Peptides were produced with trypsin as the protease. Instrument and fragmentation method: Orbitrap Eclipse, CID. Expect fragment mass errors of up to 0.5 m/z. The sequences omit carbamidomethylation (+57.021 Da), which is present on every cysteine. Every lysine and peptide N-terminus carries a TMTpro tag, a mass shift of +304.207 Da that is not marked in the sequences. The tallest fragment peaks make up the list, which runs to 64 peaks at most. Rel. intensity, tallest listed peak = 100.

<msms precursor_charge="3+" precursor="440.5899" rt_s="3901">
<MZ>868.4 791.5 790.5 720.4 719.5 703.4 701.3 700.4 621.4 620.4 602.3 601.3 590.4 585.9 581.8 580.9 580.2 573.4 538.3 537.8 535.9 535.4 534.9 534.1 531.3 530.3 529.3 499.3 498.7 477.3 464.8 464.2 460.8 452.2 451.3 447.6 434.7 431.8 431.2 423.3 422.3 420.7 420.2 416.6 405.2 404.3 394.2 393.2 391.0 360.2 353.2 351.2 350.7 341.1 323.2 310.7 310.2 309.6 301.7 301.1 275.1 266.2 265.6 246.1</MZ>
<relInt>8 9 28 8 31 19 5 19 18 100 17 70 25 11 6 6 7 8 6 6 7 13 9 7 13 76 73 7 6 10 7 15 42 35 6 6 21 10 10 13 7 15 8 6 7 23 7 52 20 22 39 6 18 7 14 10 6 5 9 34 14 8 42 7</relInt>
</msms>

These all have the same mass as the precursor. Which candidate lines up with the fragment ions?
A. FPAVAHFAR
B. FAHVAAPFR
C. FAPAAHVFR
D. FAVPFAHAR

Result: A, FPAVAHFAR.

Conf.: 0.99
Identified fragments: 246.1 = y2+, 393.2 = y3+, 530.3 = y4+, 265.6 = y4++, 601.3 = y5+, 301.1 = y5++, 700.4 = y6+, 350.7 = y6++, 868.4 = y8+, 452.2 = b1+, 620.4 = b3+, 719.5 = b4+, 360.2 = b4++, 790.5 = b5+, 464.2 = b6++, 537.8 = b7++, 573.4 = b8++, 394.2 = y3+ isotope, 602.3 = y5+ isotope, 621.4 = b3+ isotope, 701.3 = y6+ isotope, 720.4 = b4+ isotope, 791.5 = b5+ isotope